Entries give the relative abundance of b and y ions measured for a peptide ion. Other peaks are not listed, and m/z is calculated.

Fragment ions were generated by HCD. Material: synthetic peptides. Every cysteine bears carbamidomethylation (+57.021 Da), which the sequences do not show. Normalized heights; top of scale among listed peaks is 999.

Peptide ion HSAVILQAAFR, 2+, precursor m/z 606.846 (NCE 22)
175.119 48 y1
225.098 686 b2
296.135 243 b3
395.204 444 b4
464.262 78 y4
508.288 259 b5
592.320 190 y5
621.372 165 b6
705.404 372 y6
818.488 587 y7
917.557 309 y8
988.594 999 y9
1075.626 649 y10

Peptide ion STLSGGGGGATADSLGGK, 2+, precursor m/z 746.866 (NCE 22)
147.113 63 y1
189.087 156 b2
204.134 92 y2
261.156 337 y3
302.171 119 b3
389.203 434 b4
461.272 96 y5
503.246 94 b6
552.768 83 y14++
560.267 107 b7
576.299 145 y6
596.284 650 y15++
617.289 100 b8
647.336 184 y7
652.826 999 y16++
703.350 88 y17++
745.348 132 b10
748.384 310 y8
819.421 162 y9
846.395 75 b11
876.442 281 y10
933.464 374 y11
990.485 349 y12
1047.506 554 y13
1104.528 779 y14
1191.560 656 y15
1232.575 86 b15
1304.644 96 y16

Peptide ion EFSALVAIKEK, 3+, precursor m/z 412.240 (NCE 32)
147.113 170 y1
259.171 19 y4++
276.155 178 y2
277.118 21 b2
294.689 73 y5++
344.224 163 y6++
400.766 154 y7++
404.250 355 y3
435.187 14 b4
436.284 91 y8++
479.800 88 y9++
517.334 295 y4
548.271 10 b5
553.334 14 y10++
588.372 999 y5
687.440 599 y6
800.524 153 y7
871.561 17 y8

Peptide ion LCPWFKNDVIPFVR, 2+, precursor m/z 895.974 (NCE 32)
175.119 126 y1
274.122 191 b2
518.309 444 y4
544.317 46 y9++
557.254 28 b4
617.851 31 y10++
631.393 111 y5
710.890 78 y11++
730.461 226 y6
759.417 999 y12++
839.432 204 y13++
845.488 148 y7
959.531 406 y8
1061.487 26 b8
1087.626 353 y9
1234.694 410 y10
1420.774 70 y11
1517.826 230 y12

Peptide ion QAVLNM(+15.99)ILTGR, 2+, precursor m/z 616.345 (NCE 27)
175.119 45 y1
200.103 466 b2
232.140 255 y2
299.171 633 b3
333.188 507 y3
410.721 178 y7++
412.255 94 b4
446.272 503 y4
467.263 340 y8++
516.797 180 y9++
559.356 360 y5
673.334 33 b6
706.392 367 y6
820.435 999 y7
933.519 907 y8
1032.587 601 y9
1103.624 85 y10

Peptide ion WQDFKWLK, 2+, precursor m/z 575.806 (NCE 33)
147.113 790 y1
260.197 339 y2
315.145 259 b2
361.223 21 y5++
418.737 23 y6++
430.172 121 b3
446.211 24 b6++
446.276 537 y3
482.766 92 y7++
502.753 15 b7++
574.371 115 y4
705.336 97 b5
721.440 286 y5
836.466 999 y6
891.415 93 b6
964.525 348 y7
1004.499 99 b7

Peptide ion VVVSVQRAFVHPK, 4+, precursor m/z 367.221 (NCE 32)
147.113 160 y1
199.144 195 b2
244.166 890 y2
381.224 79 y3
491.783 129 y8++
541.317 196 y9++
584.833 999 y10++
634.367 163 y11++

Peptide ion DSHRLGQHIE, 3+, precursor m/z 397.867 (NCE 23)
148.060 383 y1
203.066 58 b2
248.617 56 b4++
261.145 225 y2
305.159 36 b5++
333.670 18 b6++
340.125 15 b3
426.738 99 y7++
466.228 999 b8++
495.267 324 y8++
522.770 169 b9++
538.783 62 y9++
583.283 19 y5
696.367 18 y6
794.390 115 b7

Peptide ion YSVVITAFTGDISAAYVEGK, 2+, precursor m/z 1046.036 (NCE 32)
147.113 209 y1
204.134 733 y2
251.103 498 b2
333.177 656 y3
350.171 903 b3
432.245 737 y4
449.239 930 b4
562.324 260 b5
595.309 777 y5
666.346 442 y6
737.383 606 y7
824.415 773 y8
937.499 793 y9
1052.526 221 y10
1109.547 827 y11
1210.595 982 y12
1357.663 860 y13
1428.701 522 y14
1529.748 999 y15
1642.832 345 y16

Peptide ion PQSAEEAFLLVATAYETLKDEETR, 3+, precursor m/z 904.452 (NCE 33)
175.119 608 y1
226.119 999 b2
276.167 152 y2
313.151 298 b3
513.230 131 b5
534.252 292 y4
649.279 212 y5
713.310 237 b7
728.352 143 y12++
763.870 161 y13++
777.374 267 y6
890.458 324 y7
926.489 257 y16++
973.463 451 b9
991.505 301 y8
1032.038 196 b19++
1086.547 274 b10
1120.548 375 y9
1185.615 549 b11
1243.619 416 y22++
1283.611 565 y10
1354.649 349 y11
1455.696 286 y12
1526.733 347 y13
1625.802 219 y14

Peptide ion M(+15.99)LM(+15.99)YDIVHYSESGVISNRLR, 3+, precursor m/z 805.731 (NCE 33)
175.119 445 y1
261.127 515 b2
408.162 291 b3
609.333 147 y11++
690.865 257 y12++
759.395 999 y13++
808.929 802 y14++
865.471 642 y15++
922.984 479 y16++
1004.516 781 y17++
1078.034 229 y18++
1134.576 182 y19++